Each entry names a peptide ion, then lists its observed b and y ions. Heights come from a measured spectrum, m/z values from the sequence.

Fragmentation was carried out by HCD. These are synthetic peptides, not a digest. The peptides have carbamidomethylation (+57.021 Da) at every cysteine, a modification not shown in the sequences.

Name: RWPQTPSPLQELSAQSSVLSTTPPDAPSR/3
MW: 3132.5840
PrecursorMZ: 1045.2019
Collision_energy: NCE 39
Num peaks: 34
175.119 141 y1
321.664 38 y6(2+)
343.188 185 b2
359.204 172 y3
370.190 55 y7(2+)
427.219 26 b7(2+)
430.241 999 y4
475.746 16 b8(2+)
532.288 29 b9(2+)
545.268 59 y5
568.299 118 b4
596.317 58 b10(2+)
642.321 115 y6
660.838 119 b11(2+)
669.347 200 b5
717.380 31 b12(2+)
739.373 583 y7
766.399 22 b6
840.421 119 y8
853.432 232 b7
941.469 130 y9
1028.501 217 y10
1063.568 132 b9
1141.585 210 y11
1191.627 75 b10
1240.653 57 y12
1320.670 112 b11
1327.685 48 y13
1414.717 72 y14
1433.754 43 b12
1520.786 34 b13
1542.776 30 y15
1591.823 37 b14
1700.845 16 y17

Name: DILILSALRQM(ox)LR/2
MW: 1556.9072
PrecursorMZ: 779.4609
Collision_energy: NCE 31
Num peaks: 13
175.119 599 y1
229.118 531 b2
288.203 45 y2
342.202 922 b3
455.286 513 b4
552.321 57 y9(2+)
563.297 67 y4
568.370 86 b5
665.405 51 y11(2+)
721.947 999 y12(2+)
726.440 367 b7
995.625 52 b9
1383.803 81 b12

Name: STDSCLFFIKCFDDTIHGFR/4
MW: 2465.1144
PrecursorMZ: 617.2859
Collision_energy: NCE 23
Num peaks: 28
175.119 5 y1
189.087 255 b2
258.638 25 y4(2+)
304.114 30 b3
315.180 4 y5(2+)
365.703 26 y6(2+)
379.209 26 y3
391.146 21 b4
423.217 25 y7(2+)
465.887 21 y11(3+)
503.582 13 y12(3+)
516.268 50 y4
552.605 30 y13(3+)
554.265 4 y9(2+)
600.292 14 b10(2+)
601.628 40 y14(3+)
629.352 7 y5
634.280 26 y10(2+)
639.322 45 y15(3+)
692.666 102 y16(3+)
698.327 28 y11(2+)
721.677 237 y17(3+)
754.869 19 y12(2+)
760.019 999 y18(3+)
793.701 51 y19(3+)
828.404 45 y13(2+)
901.938 44 y14(2+)
958.480 21 y15(2+)